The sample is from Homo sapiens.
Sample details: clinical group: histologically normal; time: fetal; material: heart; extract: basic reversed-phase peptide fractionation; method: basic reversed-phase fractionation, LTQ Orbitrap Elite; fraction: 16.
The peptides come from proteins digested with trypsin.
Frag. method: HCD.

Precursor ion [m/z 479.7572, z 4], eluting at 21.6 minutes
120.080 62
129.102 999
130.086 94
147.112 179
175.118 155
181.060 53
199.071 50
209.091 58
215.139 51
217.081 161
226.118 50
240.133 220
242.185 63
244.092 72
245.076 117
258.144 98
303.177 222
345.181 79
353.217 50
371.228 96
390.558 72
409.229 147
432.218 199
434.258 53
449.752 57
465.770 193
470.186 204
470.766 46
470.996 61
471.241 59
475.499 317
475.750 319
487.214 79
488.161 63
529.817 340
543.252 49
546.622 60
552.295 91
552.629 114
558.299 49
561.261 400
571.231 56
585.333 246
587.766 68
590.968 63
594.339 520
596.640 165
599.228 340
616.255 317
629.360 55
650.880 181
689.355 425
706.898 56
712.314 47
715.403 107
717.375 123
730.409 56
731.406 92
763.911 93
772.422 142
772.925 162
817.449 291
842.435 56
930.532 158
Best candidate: KDENEIEKLKKEEQR (very strong)
Calculated mass: 1915.0011 Da | Precursor error: -0.7 ppm | Intensity explained: 72% | Organism: Homo sapiens
What each peak is: 175.118 y1 | 217.081 int DE-CO | 226.118 b2-H2O | 240.133 int EK-H2O | 242.185 int KL | 244.092 int EN | 245.076 int DE | 258.144 int EK | 303.177 y2 | 345.181 y5++ | 353.217 int IEK-H2O | 371.228 int IEK | 409.229 y6++ | 432.218 y3 | 434.258 y10+++ | 465.770 y7++ | 470.186 b4-NH3 | 475.499 precursor-NH3++++ | 475.750 precursor-NH3++++ 13C | 487.214 b4 | 488.161 int DENE | 529.817 y8++ | 543.252 y4-H2O | 558.299 y13+++ | 561.261 y4 | 585.333 y9-H2O++ | 594.339 y9++ | 596.640 y14+++ | 599.228 b5-NH3 | 616.255 b5 | 650.880 y10++ | 689.355 y5 | 712.314 b6-NH3 | 715.403 y11++ | 763.911 y12-NH3++ | 772.422 y12++ | 772.925 y12++ 13C | 817.449 y6 | 930.532 y7